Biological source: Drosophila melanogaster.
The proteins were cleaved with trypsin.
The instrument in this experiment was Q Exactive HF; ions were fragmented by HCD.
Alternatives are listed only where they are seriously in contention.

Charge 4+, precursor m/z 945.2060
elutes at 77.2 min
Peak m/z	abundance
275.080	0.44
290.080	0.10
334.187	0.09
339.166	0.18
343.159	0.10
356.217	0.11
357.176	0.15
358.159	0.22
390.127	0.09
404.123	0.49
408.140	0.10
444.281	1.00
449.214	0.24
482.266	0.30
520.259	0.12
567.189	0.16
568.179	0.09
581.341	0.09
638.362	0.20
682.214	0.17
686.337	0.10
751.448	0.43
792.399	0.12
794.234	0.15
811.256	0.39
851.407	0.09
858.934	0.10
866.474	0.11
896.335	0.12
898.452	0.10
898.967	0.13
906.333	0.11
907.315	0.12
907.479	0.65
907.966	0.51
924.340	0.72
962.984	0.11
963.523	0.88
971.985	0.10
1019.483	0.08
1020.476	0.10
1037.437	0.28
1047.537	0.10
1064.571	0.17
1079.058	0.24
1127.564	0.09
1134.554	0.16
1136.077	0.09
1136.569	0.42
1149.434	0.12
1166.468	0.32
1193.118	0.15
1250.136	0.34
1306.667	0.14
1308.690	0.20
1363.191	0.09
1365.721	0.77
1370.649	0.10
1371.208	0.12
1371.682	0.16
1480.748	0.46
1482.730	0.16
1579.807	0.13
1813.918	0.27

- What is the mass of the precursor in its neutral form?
  Computed: 3776.795 Da. Method: (m/z − 1.00728) × 4.

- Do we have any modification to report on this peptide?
  Yes: carbamidomethylation on C2 and deamidation on N20.

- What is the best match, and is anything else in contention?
  NC[Carbamidomethyl]EYDELIEINLDTLEPHVN[Deamidated]GPFTPDLGHPISK, 99%

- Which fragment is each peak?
  444.28: y4
581.34: y5
638.36: y6
751.45: y7
866.47: y8
963.52: y9
482.27: y9^2
1064.57: y10
1308.69: y12
1365.72: y13
1480.75: y14
1579.81: y15
858.93: y16^2
1813.92: y17
907.48: y17^2
971.99: y18^2
1079.06: y20^2
1136.57: y21^2
1193.12: y22^2
1250.14: y23^2
1306.67: y24^2
1371.21: y25^2
275.08: b2
404.12: b3
567.19: b4
682.21: b5
811.26: b6
924.34: b7
1037.44: b8
1166.47: b9
1047.54: y10-NH3
898.45: y17-H2O^2
898.97: y17-NH3^2
962.98: y18-H2O^2
1127.56: y21-H2O^2
794.23: b6-NH3
906.33: b7-H2O
907.32: b7-NH3
1149.43: b9-NH3
290.08: internal C[Carbamidomethyl]E
334.19: internal PHV
339.17: internal EIN-H2O
343.16: internal NLD
356.22: internal ELI
357.18: internal EIN
358.16: internal DEL
390.13: internal EYD-H2O
408.14: internal EYD
449.21: internal PHVN[Deamidated]

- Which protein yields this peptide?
  Aconitate hydratase, mitochondrial (mAcon1, Q9VIE8), residues 339 to 371.

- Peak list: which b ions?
  b2, b3, b4, b5, b6, b7, b8 and b9.